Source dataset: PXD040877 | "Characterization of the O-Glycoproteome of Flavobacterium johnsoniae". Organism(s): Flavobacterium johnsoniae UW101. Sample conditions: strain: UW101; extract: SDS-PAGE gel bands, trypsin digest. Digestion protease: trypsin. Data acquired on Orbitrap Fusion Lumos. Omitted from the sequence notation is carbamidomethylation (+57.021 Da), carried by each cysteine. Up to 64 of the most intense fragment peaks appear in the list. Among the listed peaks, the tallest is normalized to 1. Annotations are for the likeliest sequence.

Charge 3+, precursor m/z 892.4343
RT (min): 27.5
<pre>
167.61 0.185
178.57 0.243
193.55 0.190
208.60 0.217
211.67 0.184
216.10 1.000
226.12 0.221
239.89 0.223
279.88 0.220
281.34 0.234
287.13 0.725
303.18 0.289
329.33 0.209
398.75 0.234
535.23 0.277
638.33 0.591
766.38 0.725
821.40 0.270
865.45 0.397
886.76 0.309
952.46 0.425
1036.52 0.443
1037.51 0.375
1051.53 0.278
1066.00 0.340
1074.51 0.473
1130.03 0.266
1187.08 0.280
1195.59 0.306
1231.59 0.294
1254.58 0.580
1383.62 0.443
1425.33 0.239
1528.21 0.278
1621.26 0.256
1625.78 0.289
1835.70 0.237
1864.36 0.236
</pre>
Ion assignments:
216.10,b2
287.13,b3
303.18,y2
638.33,y5
766.38,y6
865.45,y7
886.76,precursor-NH3+++
1036.52,y9
1066.00,y18-NH3++
1074.51,y18++
1130.03,y19-NH3++
1187.08,b21++
1254.58,y10
1383.62,y11
1625.78,y13
Likeliest peptide: NTALQHSQAVNKEW[Dioxidation]GNVQTAYQR (confidence 0.90)
PTMs: dioxidation on W14
Monoisotopic mass: 2674.2848 Da
Matched intensity: 55%
Backbone bonds with an ion: 11 of 22
Protein match: LemA family protein (Fjoh_1891, A5FIP6)
Location: 27-49
Species: Flavobacterium johnsoniae
Measured neutral mass: 2674.281 Da
Order not fixed by the main ion series: N1-T2, L4-Q5, H6-V10, N11-K12, G15-N16, T19-Y21, Q22-R23